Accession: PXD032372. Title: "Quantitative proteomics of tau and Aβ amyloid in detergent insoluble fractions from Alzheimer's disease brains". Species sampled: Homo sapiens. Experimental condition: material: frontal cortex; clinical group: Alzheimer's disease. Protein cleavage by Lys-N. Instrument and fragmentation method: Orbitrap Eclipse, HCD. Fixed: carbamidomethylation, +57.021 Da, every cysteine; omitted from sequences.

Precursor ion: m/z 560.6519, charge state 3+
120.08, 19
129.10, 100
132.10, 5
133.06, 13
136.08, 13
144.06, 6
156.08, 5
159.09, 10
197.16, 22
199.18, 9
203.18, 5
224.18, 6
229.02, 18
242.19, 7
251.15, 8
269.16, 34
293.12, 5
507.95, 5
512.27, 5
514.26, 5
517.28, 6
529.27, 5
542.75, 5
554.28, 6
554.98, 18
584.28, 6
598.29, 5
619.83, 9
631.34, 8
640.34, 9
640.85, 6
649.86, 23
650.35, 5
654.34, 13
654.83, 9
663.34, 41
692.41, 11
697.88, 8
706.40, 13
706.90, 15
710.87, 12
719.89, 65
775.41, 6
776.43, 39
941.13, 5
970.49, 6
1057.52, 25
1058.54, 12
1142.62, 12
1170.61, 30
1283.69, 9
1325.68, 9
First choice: KLLSESNERLQLHL
Conf.: 0.99
Lower-ranked matches: none close
Mods: none
Formula: C73H126N22O23
Monoisotopic mass: 1678.9366 Da
Share of listed intensity explained: 45%
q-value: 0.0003
Precursor neutral mass: 1678.934 Da
Peak assignments:
- y1, 132.10
- b2-H2O, 224.18
- b2, 242.19
- y2-H2O, 251.15
- y2, 269.16
- parent-NH3+++, 554.98
- y10++, 619.83
- b11-H2O++, 640.85
- b11++, 649.86
- y11-H2O++, 654.34
- y11-NH3++, 654.83
- y11++, 663.34
- b12-NH3++, 697.88
- b12++, 706.40
- b12++ iso1, 706.90
- y12-H2O++, 710.87
- y12++, 719.89
- y13++, 776.43
- y11, 1325.68